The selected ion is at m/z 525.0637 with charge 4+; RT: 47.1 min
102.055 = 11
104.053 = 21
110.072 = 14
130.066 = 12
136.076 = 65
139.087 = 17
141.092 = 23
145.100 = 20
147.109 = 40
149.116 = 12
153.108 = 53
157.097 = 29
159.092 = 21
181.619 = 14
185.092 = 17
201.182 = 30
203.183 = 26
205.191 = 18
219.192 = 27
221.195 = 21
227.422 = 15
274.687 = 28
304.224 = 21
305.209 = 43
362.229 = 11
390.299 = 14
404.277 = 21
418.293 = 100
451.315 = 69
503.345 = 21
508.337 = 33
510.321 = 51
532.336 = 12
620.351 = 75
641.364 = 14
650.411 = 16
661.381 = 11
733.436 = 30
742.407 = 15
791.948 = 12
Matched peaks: 451.315 (y1 +K[iTRAQ8plex]), 274.687 (y2++ +P), 791.948 (y11++), 418.293 (b1 +[iTRAQ8plex]-L), 390.299 (a1), 136.076 (imm. Y)
Top candidate: [iTRAQ8plex]-LPSYFVRPDLGPK[iTRAQ8plex]
Probability: 90%
PTMs: an iTRAQ 8-plex tag on the N-terminus and an iTRAQ 8-plex tag on K13
Mass error: +0.6 ppm
Intensity explained: 26%
Precursor neutral mass: 2096.226 Da
Residues the ladder does not order: S3-G11

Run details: In terms of species, the sample is from Capra hircus. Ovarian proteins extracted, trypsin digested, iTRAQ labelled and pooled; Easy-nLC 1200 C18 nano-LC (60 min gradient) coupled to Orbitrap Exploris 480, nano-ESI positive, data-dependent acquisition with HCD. Recorded for this sample: strain: Anhui white goat; material: ovary; itraq mix: prepubertal and pubertal ovaries. The protein sample was treated with trypsin for digestion.